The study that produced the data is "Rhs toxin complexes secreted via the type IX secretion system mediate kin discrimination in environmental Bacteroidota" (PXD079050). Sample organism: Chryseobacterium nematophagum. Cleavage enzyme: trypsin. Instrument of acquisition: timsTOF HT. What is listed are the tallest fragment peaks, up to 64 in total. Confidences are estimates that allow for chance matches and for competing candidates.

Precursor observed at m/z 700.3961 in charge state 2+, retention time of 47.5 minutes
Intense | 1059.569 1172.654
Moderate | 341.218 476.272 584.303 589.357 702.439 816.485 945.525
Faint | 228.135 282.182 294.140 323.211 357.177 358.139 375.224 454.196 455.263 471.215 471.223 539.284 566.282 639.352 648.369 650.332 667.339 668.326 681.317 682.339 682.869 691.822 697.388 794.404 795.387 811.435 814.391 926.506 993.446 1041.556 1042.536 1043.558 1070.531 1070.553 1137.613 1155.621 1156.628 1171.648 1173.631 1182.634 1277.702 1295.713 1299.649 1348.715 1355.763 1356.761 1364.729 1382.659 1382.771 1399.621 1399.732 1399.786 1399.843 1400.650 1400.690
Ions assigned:
mz,ion
375.224,y3+ +EVK
476.272,y4+ +T
589.357,y5+ +L
702.439,y6+ +I
816.485,y7+ +N
945.525,y8+ +E
1059.569,y9+ +N
1172.654,y10+ +L
228.135,b2+ +NL
341.218,b3+ +L
455.263,b4+ +N
584.303,b5+ +E
811.435,b7+ +NI
1041.556,y9-H2O+
1042.536,y9-NH3+
1155.621,y10-NH3+
323.211,b3-H2O+
681.317,b6-NH3+
794.404,b7-NH3+
1399.786,precursor+
357.177,internal LNE
358.139,internal NEN
471.223,internal LNEN
1156.628,y10-NH3+ M+1
Interpretation: NLLNENILTEVK
Probability: 0.99
PTMs: none
Intensity explained: 71%
Cleavages seen: 8 of 11
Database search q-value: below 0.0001
Source protein: Uncharacterized protein (D1632_16755, A0A3M7L7H2)
Location: 8-19
Neutral mass: 1398.778 Da
Residues whose order the peaks leave open: N1-L2, E10-K12